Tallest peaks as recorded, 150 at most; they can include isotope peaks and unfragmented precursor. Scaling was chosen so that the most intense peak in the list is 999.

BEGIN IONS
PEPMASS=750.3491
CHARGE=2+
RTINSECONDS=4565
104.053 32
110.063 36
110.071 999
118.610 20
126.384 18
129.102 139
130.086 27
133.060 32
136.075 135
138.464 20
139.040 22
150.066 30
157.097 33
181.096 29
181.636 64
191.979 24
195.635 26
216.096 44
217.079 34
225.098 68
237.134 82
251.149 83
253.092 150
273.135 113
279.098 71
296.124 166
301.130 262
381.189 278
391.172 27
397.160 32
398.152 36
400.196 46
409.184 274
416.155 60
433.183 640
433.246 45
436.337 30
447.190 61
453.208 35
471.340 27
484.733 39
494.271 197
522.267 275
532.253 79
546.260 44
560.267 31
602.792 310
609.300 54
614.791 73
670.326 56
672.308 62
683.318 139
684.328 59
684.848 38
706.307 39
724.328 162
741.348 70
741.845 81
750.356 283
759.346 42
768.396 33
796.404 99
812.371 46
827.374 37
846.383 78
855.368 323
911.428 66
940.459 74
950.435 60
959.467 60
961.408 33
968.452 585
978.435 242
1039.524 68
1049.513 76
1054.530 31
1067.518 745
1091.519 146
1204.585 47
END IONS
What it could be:
  GVDHLSDMLVHYN [99%]
Mods: none
Calculated mass: 1498.6875 Da
Mass error: -2.5 ppm
Matched intensity: 86%
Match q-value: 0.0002
Peaks accounted for:
imm M 104.053
imm H 110.071
a2+ 129.102
y1+ 133.060
imm Y 136.075
b2+ 157.097
internal DH-CO 225.098
internal VH 237.134
internal HL 251.149
internal DH 253.092
internal HY-CO 273.135
y2-NH3+ 279.098
y2+ 296.124
internal HY 301.130
a4+ 381.189
b4-H2O+ 391.172
internal VHY 400.196
b4+ 409.184
y3-NH3+ 416.155
y3+ 433.183
internal LSDM 447.190
internal DHLS 453.208
b9++ 484.733
a5+ 494.271
b5+ 522.267
y4+ 532.253
y9++ 546.260
b11++ 602.792
b6+ 609.300
y10++ 614.791
y11++ 672.308
b7+ 724.328
parent-H2O++ 741.348
parent-NH3++ 741.845
parent++ 750.356
y6-NH3+ 759.346
a8+ 827.374
b8+ 855.368
a9+ 940.459
b9-H2O+ 950.435
y8-NH3+ 961.408
b9+ 968.452
y8+ 978.435
a10+ 1039.524
b10-H2O+ 1049.513
b10+ 1067.518
y9+ 1091.519
b11+ 1204.585

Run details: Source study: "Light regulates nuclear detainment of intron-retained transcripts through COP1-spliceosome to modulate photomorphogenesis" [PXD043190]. Sample organism: Arabidopsis thaliana. Sample conditions: genotype: DCS2 overexpression (YFP tag); treatment: immunoprecipitation bait DCS2 (YFP tag). Digestion protease: trypsin. Spectra were recorded on Orbitrap Fusion using HCD fragmentation.